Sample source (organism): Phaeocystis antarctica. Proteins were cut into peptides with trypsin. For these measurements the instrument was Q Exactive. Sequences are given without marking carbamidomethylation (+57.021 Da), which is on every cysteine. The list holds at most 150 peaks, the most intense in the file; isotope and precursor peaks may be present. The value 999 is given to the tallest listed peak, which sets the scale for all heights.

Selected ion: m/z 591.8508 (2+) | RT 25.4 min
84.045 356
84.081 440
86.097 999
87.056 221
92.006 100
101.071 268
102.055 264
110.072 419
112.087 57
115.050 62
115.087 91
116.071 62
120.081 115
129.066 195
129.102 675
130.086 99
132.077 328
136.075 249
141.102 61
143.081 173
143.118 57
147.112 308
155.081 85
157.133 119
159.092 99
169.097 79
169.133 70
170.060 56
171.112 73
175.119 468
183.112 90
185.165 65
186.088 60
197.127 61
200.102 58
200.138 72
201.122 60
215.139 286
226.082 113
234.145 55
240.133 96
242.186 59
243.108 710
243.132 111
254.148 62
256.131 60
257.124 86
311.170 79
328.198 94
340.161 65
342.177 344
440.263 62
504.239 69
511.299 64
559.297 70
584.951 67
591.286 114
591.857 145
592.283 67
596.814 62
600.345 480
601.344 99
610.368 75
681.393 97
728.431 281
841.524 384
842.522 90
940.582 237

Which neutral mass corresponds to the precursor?
Neutral mass: 1181.687 Da; formula: (m/z − 1.00728) × 2.

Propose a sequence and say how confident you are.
{"NQVLKPIQSR": "confident"}

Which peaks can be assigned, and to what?
84.05 imm(Q-NH3); 84.08 imm(K-NH3); 86.10 imm(L/I); 87.06 a1; 101.07 imm(Q); 112.09 imm(R-NH3); 175.12 y1; 226.08 b2-NH3; 243.11 b2; 342.18 b3; 600.35 y5; 601.34 y5 isotope; 841.52 y7; 842.52 y7 isotope